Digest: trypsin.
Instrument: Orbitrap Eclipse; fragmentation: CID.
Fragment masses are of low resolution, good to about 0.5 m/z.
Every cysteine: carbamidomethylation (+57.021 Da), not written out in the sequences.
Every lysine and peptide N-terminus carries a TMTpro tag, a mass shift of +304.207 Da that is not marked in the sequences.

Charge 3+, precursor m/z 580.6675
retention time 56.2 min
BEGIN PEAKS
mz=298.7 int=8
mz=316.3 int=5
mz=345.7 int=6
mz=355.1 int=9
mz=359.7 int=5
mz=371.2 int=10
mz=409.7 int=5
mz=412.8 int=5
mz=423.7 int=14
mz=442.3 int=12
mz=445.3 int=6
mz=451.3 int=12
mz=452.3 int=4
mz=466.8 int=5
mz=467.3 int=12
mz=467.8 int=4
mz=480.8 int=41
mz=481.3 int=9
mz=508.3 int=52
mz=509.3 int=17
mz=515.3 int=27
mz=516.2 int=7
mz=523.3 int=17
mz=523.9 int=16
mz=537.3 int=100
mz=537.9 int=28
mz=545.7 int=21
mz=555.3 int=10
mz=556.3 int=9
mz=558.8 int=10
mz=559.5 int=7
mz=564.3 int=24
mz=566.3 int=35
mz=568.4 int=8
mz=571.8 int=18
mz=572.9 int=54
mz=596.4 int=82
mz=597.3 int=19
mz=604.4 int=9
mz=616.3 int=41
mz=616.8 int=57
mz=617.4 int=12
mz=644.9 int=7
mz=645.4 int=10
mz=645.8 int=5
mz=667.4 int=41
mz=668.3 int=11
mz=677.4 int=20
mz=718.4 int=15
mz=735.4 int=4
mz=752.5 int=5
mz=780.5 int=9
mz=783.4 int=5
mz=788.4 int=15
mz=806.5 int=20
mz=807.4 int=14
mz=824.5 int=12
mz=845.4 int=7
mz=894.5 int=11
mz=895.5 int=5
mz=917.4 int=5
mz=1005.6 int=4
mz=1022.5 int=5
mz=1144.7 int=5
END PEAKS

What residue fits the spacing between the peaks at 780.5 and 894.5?
Measured gap 114.0 versus residue mass 114.0: a match to asparagine (N).

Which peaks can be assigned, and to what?
y5++ 298.7
b3++ 359.7
y3 371.2
b4++ 423.7
b1 442.3
b5++ 480.8
b6++ 537.3
b2 555.3
b7++ 572.9
y5 596.4
y5 isotope 597.3
y6 667.4
y6 isotope 668.3
b3 718.4
y7 780.5
b11++ 783.4
y8 894.5
y8 isotope 895.5
y9-NH3 1005.6
y9 1022.5
b7 1144.7

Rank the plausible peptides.
HIYQNLAPQPVR
Match probability: 0.99
Next best: none close